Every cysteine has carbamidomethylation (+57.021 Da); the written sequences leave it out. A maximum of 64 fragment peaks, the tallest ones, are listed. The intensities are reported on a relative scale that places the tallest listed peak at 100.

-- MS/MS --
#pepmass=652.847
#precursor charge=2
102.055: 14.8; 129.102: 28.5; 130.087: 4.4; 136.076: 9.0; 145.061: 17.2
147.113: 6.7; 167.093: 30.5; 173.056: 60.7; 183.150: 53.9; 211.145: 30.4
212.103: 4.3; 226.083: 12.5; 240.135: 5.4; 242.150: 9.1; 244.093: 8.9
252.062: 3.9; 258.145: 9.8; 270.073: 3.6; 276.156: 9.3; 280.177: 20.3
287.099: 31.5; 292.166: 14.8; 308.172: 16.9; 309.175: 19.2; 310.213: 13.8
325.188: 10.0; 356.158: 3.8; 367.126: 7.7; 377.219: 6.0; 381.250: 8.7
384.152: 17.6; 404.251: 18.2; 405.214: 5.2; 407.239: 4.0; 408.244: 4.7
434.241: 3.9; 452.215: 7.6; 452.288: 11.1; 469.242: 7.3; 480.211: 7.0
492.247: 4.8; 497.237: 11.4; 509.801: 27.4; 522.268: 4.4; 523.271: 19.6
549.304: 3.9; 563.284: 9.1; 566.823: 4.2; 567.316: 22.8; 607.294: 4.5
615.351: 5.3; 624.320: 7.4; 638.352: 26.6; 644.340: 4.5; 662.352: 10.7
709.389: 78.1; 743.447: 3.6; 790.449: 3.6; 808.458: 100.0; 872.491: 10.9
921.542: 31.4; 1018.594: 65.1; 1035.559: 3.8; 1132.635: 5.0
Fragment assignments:
102.06  imm. E
129.10  y1-H2O
130.09  y1-NH3
136.08  imm. Y
147.11  y1
183.15  int. PI-CO
211.15  int. PI
212.10  int. NP
242.15  int. VAA
258.15  y2-H2O
276.16  y2
292.17  int. YK
310.21  int. PIV
325.19  int. NPI
381.25  int. PIVA
404.25  y3
405.21  int. VAAY
434.24  int. AAYK
452.29  int. PIVAA
492.25  int. AYKE
509.80  y9^2+
549.30  y4-H2O
566.82  y10^2+
567.32  y4
615.35  int. PIVAAY
638.35  y5
709.39  y6
790.45  y7-H2O
808.46  y7
921.54  y8
1018.59  y9
1132.64  y10
Best hit: (ac)-ENPIVAAYKEK via the M+1 peak
Match confidence: likely
Alternatives: (ac)-EN(deam)PIVAAYKEK, long shot
Either deamidation, or the instrument picked a heavier isotope.

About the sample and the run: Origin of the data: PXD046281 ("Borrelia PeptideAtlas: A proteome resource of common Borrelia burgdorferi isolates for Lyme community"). The sample was sourced from Borreliella burgdorferi. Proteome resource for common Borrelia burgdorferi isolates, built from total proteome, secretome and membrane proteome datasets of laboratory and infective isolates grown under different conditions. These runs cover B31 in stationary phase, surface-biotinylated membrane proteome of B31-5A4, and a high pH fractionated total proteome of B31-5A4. The sample: run type: fraction series; strain: B31-5A4; extract: total proteome, high pH reversed-phase fractionation; fraction: fraction 12.